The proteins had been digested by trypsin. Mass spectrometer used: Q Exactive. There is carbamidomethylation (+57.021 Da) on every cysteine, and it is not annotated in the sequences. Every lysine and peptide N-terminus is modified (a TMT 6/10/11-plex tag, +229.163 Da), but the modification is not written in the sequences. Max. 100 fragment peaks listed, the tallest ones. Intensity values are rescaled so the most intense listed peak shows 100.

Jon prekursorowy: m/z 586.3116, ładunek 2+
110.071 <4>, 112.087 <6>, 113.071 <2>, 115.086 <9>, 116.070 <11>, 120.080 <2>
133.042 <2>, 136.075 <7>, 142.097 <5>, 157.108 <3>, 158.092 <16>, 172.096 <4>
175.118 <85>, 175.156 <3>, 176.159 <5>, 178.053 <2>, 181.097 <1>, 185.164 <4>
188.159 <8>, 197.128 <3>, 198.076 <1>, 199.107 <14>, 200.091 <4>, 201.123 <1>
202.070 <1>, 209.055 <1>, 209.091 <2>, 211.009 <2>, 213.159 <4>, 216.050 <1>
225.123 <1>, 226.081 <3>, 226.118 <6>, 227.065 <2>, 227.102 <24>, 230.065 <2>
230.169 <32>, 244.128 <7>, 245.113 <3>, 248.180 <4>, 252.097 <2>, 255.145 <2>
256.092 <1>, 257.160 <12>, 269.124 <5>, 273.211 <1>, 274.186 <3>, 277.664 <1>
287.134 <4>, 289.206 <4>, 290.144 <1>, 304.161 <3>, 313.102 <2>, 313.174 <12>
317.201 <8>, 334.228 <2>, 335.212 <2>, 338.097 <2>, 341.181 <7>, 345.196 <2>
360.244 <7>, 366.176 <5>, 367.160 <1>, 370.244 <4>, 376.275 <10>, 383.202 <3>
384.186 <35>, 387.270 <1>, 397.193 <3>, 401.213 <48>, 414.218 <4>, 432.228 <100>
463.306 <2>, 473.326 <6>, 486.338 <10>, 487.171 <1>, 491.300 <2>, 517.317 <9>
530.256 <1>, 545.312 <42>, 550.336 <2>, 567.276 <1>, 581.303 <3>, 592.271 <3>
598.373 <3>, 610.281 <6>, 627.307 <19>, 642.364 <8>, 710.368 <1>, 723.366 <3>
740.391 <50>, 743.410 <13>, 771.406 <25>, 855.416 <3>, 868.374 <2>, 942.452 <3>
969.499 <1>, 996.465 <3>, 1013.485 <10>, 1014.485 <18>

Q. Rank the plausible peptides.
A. SDIPEPER, probability 0.99

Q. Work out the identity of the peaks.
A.
* 112.087 = immonium R-NH3
* 157.108 = y1-H2O+
* 158.092 = y1-NH3+
* 175.118 = y1+
* 199.107 = internal PE-CO
* 209.091 = internal PE-H2O
* 227.102 = internal PE
* 230.169 = intact tag
* 287.134 = y2-NH3+
* 289.206 = a1+
* 304.161 = y2+
* 317.201 = b1+
* 383.202 = y3-H2O+
* 384.186 = y3-NH3+
* 401.213 = y3+
* 414.218 = b2-H2O+
* 432.228 = b2+
* 517.317 = a3+
* 530.256 = y4+
* 545.312 = b3+
* 610.281 = y5-NH3+
* 627.307 = y5+
* 642.364 = b4+
* 723.366 = y6-NH3+
* 740.391 = y6+
* 743.410 = a5+
* 771.406 = b5+
* 855.416 = y7+